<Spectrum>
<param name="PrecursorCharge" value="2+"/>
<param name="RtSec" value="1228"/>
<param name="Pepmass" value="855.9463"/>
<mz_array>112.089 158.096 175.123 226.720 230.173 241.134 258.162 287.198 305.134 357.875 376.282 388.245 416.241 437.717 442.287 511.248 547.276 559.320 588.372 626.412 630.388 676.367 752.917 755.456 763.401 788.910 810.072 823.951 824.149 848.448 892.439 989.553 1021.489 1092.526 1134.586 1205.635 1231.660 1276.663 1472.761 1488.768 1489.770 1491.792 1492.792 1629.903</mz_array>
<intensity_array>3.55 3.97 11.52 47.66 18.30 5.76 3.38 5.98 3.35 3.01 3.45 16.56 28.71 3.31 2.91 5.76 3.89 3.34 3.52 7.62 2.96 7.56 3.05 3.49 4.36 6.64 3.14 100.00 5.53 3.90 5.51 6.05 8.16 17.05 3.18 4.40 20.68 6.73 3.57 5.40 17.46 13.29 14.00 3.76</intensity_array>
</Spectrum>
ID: (+229.16)-GEPYSEEAIALM(+15.99)R
Match probability: 99%
Modifications: a TMT 6/10/11-plex tag on the N-terminus and oxidation on M12 | Molecular formula: C71[13C]4H120N17[15N]O25S | Calculated mass: 1709.8497 Da | Mass error: +16.5 ppm | Intensity explained: 63% | Bonds covered: 10 of 12 | Observed mass: 1709.878 Da
Ions assigned:
parent-CH4SO++	823.951
b2	416.241
y11-CH4SO	1231.660
whole tag	230.173
b8	1092.526
a2	388.245
y1	175.123
b7	1021.489
y6-CH4SO	626.412
b4	676.367
b10	1276.663
b1	287.198
b6	892.439
b9	1205.635
b5	763.401
y1-NH3	158.096
b12-CH4SO	1472.761
R-NH3 immonium	112.089
y7-CH4SO	755.456
y2-CH4SO	258.162
y2-NH3	305.134
y4-CH4SO	442.287

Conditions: Sample: Arabidopsis thaliana. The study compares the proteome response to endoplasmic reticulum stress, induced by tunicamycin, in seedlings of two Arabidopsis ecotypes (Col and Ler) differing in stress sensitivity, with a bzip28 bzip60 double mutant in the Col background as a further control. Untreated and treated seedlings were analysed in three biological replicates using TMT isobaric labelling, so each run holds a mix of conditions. The sample: material: whole seedlings. The peptides come from proteins digested with trypsin. How were the spectra acquired? On Q Exactive, using HCD.